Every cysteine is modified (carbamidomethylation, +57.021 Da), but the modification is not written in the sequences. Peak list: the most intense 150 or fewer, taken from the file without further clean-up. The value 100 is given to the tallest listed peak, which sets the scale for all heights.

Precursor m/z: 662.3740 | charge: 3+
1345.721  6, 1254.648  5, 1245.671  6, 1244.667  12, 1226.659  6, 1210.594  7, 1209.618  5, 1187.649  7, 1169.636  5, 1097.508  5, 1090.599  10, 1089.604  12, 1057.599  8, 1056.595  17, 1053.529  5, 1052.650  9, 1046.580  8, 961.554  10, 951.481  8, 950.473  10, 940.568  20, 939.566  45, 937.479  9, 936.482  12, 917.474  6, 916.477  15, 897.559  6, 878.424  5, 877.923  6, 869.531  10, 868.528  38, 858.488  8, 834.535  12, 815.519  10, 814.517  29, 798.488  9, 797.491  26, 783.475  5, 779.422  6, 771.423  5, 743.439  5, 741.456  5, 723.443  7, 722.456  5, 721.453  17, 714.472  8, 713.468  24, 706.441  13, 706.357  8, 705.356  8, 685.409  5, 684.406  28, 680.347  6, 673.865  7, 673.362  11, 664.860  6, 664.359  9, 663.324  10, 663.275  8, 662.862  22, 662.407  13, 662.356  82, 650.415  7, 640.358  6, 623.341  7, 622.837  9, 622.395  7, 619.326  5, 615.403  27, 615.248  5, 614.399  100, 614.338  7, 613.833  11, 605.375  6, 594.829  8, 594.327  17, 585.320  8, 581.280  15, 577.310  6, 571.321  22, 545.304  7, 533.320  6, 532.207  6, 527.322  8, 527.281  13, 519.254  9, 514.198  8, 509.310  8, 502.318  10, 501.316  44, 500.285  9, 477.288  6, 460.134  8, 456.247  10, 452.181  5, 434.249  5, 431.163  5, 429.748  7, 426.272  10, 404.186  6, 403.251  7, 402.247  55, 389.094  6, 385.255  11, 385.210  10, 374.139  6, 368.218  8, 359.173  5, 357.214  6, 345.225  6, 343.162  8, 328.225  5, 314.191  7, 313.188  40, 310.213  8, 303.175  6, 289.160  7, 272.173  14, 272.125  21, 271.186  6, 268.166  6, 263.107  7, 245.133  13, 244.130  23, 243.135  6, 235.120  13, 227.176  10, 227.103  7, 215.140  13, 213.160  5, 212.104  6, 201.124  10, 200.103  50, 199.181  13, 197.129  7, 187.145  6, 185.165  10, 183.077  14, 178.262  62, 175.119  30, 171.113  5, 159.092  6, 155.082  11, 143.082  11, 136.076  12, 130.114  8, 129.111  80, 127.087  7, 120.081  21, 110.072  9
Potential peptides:
1. AQLLTLTGPEM[Oxidation]TVLVGGLR: confident
PTMs: oxidation on M11
Molecular formula: C87H153N23O27S
Theoretical neutral mass: 1984.1027 Da
Mass error: -1.3 ppm
Bond coverage: 15 of 18
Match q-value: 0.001
Protein's organism: Rhizobium etli
Observed mass: 1984.100 Da
Labelled peaks:
175.119  y1
183.077  b2-NH3
200.103  b2
310.213  int LLT-H2O
313.188  b3
314.191  b3 isotope
328.225  int LLT
345.225  y3
374.139  int PEM[Oxidation]
402.247  y4
403.251  y4 isotope
426.272  b4
431.163  int GPEM[Oxidation]
501.316  y5
502.318  y5 isotope
509.310  b5-H2O
527.322  b5
585.320  y11-H2O++
594.327  y11++
594.829  y11++ isotope
613.833  y12-H2O++
614.338  y12-H2O++ isotope
614.399  y6
615.403  y6 isotope
622.395  b6-H2O
622.837  y12++
623.341  y12++ isotope
664.359  y13-H2O++
664.860  y13-H2O++ isotope
673.362  y13++
673.865  y13++ isotope
713.468  y7
714.472  y7 isotope
723.443  b7-H2O
741.456  b7
771.423  y15-H2O++
797.491  y8-NH3
798.488  y8-NH3 isotope
814.517  y8
815.519  y8 isotope
897.559  y9-CH4SO
961.554  y9
1169.636  y11-H2O
1187.649  y11
1226.659  y12-H2O
1244.667  y12
1245.671  y12 isotope
1254.648  b12-H2O
1345.721  y13
Likely co-fragmented peptide: AAEIAALIADIPR [z=2] - b2 143.082, b3 272.125, y2 272.173, b4 385.210, y3 385.255, b5 456.247, y4 500.285, b6 527.281, y5 571.321, y6 684.406, y8 868.528, y9 939.566, y10 1052.650

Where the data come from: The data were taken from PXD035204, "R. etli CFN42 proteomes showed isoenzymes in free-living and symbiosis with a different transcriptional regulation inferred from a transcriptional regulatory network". Species: Rhizobium etli CFN 42. Conditions of this sample: strain: CFN42; material: free-living cells; setting: free-living culture; time: 6 h growth; medium: minimal medium with ammonium chloride and succinate. The proteins underwent trypsin digestion. MS instrument: LTQ | fragmentation: HCD.